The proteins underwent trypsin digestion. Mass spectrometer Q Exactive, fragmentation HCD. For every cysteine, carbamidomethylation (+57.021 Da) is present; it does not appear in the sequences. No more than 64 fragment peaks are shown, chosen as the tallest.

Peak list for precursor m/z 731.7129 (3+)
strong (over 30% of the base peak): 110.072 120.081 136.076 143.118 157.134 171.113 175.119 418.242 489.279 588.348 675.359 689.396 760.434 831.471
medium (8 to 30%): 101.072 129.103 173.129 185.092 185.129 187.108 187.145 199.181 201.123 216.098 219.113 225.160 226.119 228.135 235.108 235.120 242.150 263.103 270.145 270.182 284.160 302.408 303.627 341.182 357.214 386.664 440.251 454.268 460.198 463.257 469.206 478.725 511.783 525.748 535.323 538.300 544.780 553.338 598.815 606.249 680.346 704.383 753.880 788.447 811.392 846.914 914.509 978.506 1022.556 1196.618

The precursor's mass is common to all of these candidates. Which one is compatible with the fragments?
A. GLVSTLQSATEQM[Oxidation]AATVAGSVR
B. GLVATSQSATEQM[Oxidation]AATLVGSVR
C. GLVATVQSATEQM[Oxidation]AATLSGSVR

A. b and y ions matched in the spectrum: 11 for A, 4 for B and 4 for C.

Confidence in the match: 99%
Peak assignments: 175.119 [y1 +R]; 418.242 [y4 +GSV]; 489.279 [y5 +A]; 588.348 [y6 +V]; 689.396 [y7 +T]; 760.434 [y8 +A]; 831.471 [y9 +A]; 978.506 [y10 +M[Oxidation]]; 171.113 [b2 +GL]; 270.182 [b3 +V]; 357.214 [b4 +S]; 914.509 [y10-CH4SO]; 544.780 [y11-H2O(2+)]; 440.251 [b5-H2O]; 553.338 [b6-H2O]; 143.118 [a2]; 173.129 [internal-TV-CO]; 187.108 [internal-VS]; 201.123 [internal-TV]; 216.098 [internal-QS]; 228.135 [internal-VAG]; 242.150 [internal-LQ]; 101.072 [imm(Q)]
Probably mixed in: ALPHSHM[Oxidation]PSFLADFYSSPHLHSLYR/4 at m/z 732.36, with 185.129 [b2]; 538.300 [y4]; 675.359 [y5]; 788.447 [y6]; 1022.556 [y8]; 1196.618 [y10]